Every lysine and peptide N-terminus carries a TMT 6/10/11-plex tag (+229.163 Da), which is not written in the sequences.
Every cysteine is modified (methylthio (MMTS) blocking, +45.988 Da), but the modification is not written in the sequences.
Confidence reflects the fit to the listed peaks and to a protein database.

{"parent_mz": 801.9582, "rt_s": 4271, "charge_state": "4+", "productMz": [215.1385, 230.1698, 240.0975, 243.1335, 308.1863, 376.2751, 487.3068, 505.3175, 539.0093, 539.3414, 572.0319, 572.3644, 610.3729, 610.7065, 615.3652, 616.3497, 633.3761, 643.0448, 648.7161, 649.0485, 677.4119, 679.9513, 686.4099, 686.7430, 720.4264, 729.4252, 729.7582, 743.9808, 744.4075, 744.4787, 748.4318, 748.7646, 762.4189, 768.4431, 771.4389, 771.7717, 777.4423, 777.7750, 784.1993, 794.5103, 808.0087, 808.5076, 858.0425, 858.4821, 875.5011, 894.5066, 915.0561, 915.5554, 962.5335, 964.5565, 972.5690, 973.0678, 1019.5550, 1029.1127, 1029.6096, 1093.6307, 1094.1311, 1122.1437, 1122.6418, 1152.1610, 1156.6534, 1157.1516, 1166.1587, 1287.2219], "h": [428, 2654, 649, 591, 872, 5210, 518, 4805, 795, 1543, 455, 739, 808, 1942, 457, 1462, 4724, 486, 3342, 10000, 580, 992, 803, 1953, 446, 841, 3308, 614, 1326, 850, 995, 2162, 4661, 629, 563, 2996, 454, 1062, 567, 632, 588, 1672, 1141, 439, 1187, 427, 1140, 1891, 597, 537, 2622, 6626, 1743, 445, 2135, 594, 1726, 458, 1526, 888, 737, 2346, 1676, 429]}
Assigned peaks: [(215.1385, "int. LE-28"), (230.1698, "intact tag"), (243.1335, "int. LE"), (308.1863, "y3-18^2"), (376.2751, "y1"), (487.3068, "y2-18"), (505.3175, "y2"), (539.0093, "b8^3"), (539.3414, "b8^3 iso1"), (572.0319, "b9^3"), (572.3644, "b9^3 iso1"), (610.3729, "b10^3"), (615.3652, "y3-18"), (616.3497, "y3-17"), (633.3761, "y3"), (648.7161, "b11^3"), (679.9513, "b6^2"), (686.4099, "b12^3"), (686.7430, "b12^3 iso1"), (729.4252, "b13^3"), (743.9808, "b7^2"), (744.4075, "y4-18"), (744.4787, "b7^2 iso1"), (748.4318, "b14^3"), (748.7646, "b14^3 iso1"), (762.4189, "y4"), (777.4423, "b15^3"), (777.7750, "b15^3 iso1"), (808.0087, "b8^2"), (858.4821, "y5-17"), (875.5011, "y5"), (915.0561, "b10^2"), (915.5554, "b10^2 iso1"), (962.5335, "y6"), (972.5690, "b11^2"), (1019.5550, "y7"), (1029.1127, "b12^2"), (1093.6307, "b13^2"), (1122.1437, "b14^2"), (1156.6534, "b15-18^2"), (1157.1516, "b15-17^2")]
Leading candidate: AKTKLEQQVDDLEGSLEQEK
How sure: confident
Modifications: only the fixed ones
Monoisotopic mass: 3203.8061 Da
Error: -0.7 ppm
Bond coverage: 14 of 19
Residues whose order the peaks leave open: A1-E6

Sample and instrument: Source organism: Mus musculus. Recorded for this sample: strain: C57BL/6J; material: quadriceps muscle; extract: TiO2 phosphopeptide enrichment (acetyl-lysine flow-through); sex: female; mixed groups: young, aged, aged + Corylin, pooled reference. The peptides come from proteins digested with trypsin. Acquisition instrument: Orbitrap Fusion Lumos.